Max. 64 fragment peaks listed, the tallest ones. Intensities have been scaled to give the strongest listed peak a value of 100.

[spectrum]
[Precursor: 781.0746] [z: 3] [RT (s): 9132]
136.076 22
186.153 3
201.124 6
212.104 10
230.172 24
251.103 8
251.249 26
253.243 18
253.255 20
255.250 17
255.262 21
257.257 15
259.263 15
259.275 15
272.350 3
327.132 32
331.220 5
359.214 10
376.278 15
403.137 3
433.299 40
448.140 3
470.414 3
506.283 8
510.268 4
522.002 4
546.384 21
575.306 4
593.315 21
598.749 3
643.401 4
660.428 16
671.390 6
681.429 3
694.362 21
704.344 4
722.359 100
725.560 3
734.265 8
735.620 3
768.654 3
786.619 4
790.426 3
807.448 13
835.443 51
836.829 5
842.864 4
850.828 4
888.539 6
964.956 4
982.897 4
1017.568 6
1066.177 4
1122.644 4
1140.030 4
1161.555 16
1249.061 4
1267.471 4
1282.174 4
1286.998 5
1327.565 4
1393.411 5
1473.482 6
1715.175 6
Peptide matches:
- [TMT6plex]-EFSELPNDYEDLNLGK[TMT6plex], probable
Modified residues: a TMT 6/10/11-plex tag on the N-terminus and a TMT 6/10/11-plex tag on K16 | Monoisotopic mass: 2340.1891 Da | Mass error: +5.5 ppm | Cleavages seen: 10 of 15 | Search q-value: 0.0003
Fragment ions: imm. Y 136.076, int. PN 212.104, whole tag 230.172, int. PND 327.132, a1 331.220, b1 359.214, y1 376.278, y2 433.299, b2 506.283, y3 546.384, b3-H2O 575.306, b3 593.315, y4-NH3 643.401, y4 660.428, a4 694.362, b4-H2O 704.344, b4 722.359, int. PNDYED 734.265, a5 807.448, b5 835.443, y6 888.539

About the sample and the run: Derived from Mytilus galloprovincialis. Sample conditions: material: oocytes; multiplexed conditions: seawater control, DMSO 1.5 M, ethylene glycol 1.5 M, each cryoprotectant with flash freezing or monitored slow freezing; fraction: 3. Proteolytic enzyme: trypsin. Spectra from LTQ Orbitrap Elite.